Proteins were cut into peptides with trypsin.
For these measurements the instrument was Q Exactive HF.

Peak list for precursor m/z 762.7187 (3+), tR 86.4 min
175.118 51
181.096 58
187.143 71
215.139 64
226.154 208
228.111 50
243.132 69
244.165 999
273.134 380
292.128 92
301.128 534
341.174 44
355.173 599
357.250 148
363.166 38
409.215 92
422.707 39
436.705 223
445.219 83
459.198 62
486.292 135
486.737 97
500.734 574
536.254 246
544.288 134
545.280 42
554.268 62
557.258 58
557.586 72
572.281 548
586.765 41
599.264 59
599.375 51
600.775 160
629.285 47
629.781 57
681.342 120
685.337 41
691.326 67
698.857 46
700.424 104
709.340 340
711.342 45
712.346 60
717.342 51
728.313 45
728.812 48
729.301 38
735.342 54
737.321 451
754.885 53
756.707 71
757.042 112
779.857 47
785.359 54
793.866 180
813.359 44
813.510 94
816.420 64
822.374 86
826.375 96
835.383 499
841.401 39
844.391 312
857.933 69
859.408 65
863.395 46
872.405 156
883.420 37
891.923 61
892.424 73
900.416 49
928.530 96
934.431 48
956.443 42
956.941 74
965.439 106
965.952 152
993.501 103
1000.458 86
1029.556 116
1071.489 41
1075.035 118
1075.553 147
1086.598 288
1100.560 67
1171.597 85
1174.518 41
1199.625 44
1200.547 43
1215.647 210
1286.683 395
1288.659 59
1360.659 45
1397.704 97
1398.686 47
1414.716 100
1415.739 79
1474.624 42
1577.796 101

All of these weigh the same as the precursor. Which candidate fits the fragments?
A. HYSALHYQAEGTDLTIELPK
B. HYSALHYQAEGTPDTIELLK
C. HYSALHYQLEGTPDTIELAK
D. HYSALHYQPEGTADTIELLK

Selected: A, HYSALHYQAEGTDLTIELPK.

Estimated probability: 99%
Peaks accounted for:
244.17: y2
357.25: y3
486.29: y4
599.38: y5
700.42: y6
813.51: y7
928.53: y8
1086.60: y10
1215.65: y11
1286.68: y12
1577.80: y14
857.93: y15^2+
993.50: y18^2+
1075.04: y19^2+
301.13: b2
459.20: b4
572.28: b5
709.34: b6
355.17: b6^2+
872.41: b7
436.71: b7^2+
1000.46: b8
500.73: b8^2+
1071.49: b9
536.25: b9^2+
1200.55: b10
600.78: b10^2+
629.29: b11^2+
737.32: b13^2+
793.87: b14^2+
844.39: b15^2+
965.44: b17^2+
226.15: y2-H2O
1397.70: y13-NH3
554.27: b5-H2O
691.33: b6-H2O
728.31: b13-H2O^2+
728.81: b13-NH3^2+
785.36: b14-NH3^2+
835.38: b15-H2O^2+
891.92: b16-H2O^2+
892.42: b16-NH3^2+
956.44: b17-H2O^2+
956.94: b17-NH3^2+
273.13: a2
544.29: a5
681.34: a6
756.71: parent-H2O^3+
757.04: parent-NH3^3+
187.14: internal LT-CO
215.14: internal LT
243.13: internal IE
292.13: internal YQ
363.17: internal YQA
409.22: internal SALH
629.78: b11^2+ iso1